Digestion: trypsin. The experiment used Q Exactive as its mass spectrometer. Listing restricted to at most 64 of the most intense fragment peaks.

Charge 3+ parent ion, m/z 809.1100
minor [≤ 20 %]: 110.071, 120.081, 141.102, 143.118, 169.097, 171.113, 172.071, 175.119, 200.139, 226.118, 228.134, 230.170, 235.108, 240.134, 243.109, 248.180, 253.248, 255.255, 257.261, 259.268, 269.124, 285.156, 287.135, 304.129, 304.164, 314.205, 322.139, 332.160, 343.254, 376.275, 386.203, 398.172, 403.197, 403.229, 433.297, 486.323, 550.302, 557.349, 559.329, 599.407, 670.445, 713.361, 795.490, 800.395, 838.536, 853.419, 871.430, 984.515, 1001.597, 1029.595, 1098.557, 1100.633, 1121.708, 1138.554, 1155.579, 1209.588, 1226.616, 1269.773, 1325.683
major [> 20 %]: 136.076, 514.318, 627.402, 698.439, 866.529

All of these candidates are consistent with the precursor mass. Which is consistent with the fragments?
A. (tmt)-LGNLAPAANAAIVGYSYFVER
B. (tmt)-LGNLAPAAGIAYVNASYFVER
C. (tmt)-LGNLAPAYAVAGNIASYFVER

Option C. Ion matches (b and y): 12 for A, 13 for B and 20 for C.

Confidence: 99%
Interpreted peaks:
- immonium F, 120.081
- immonium Y, 136.076
- internal AP-CO, 141.102
- internal AV-CO, 143.118
- internal AP, 169.097
- internal AV, 171.113
- internal GN, 172.071
- y1, 175.119
- internal NL-CO, 200.139
- internal NL, 228.134
- whole tag, 230.170
- internal AY, 235.108
- internal APA, 240.134
- internal AGN, 243.109
- internal GNL, 285.156
- y2-NH3, 287.135
- internal ASY-H2O, 304.129
- y2, 304.164
- internal ASY, 322.139
- internal PAY, 332.160
- b1, 343.254
- y3-NH3, 386.203
- internal SYF, 398.172
- internal APAY, 403.197
- y3, 403.229
- a3, 486.323
- b3, 514.318
- y4, 550.302
- a4, 599.407
- b4, 627.402
- a5, 670.445
- b5, 698.439
- y5, 713.361
- b6, 795.490
- y6, 800.395
- a7, 838.536
- y7-H2O, 853.419
- b7, 866.529
- y7, 871.430
- y8, 984.515
- a8, 1001.597
- b8, 1029.595
- y9, 1098.557
- b9, 1100.633
- y10-NH3, 1138.554
- y10, 1155.579
- y11-NH3, 1209.588
- y11, 1226.616
- y12, 1325.683